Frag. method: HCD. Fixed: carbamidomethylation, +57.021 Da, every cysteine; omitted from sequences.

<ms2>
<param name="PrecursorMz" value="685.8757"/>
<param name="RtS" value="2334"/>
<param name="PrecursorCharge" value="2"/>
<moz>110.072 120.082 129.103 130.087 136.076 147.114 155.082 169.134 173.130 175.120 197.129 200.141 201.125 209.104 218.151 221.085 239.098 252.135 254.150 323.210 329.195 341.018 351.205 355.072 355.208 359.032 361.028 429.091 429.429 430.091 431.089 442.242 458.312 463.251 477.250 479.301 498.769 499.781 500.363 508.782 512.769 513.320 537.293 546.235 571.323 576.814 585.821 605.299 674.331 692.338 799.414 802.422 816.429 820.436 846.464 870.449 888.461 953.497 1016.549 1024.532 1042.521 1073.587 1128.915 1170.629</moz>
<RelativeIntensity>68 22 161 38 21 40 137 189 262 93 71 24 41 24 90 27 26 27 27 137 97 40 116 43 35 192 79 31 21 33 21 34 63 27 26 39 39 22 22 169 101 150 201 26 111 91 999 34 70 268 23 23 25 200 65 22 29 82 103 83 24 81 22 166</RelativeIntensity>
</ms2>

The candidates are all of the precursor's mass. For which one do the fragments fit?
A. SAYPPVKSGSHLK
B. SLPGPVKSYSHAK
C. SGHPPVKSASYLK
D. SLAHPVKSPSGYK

Selected: B, SLPGPVKSYSHAK. The matched b and y ions number 1 for A, 14 for B, 1 for C and 4 for D.

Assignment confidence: 99%
Peak annotations: {"110.07": "imm(H)", "129.10": "y1-H2O", "130.09": "y1-NH3", "136.08": "imm(Y)", "147.11": "y1", "155.08": "int(PG)", "169.13": "int(PV-CO)", "173.13": "a2", "197.13": "int(PV)", "200.14": "y2-H2O", "201.13": "b2", "209.10": "int(HA)", "218.15": "y2", "252.14": "int(PGP)", "254.15": "int(GPV)", "351.21": "int(PGPV)", "355.21": "y3", "442.24": "y4", "479.30": "int(PGPVK)", "499.78": "y9-H2O^2", "508.78": "b10^2", "537.29": "y10^2", "576.81": "y11-H2O^2", "585.82": "y11^2", "605.30": "y5", "674.33": "y6-H2O", "692.34": "y6", "802.42": "y7-H2O", "820.44": "y7", "1016.55": "b10", "1073.59": "y10", "1170.63": "y11"}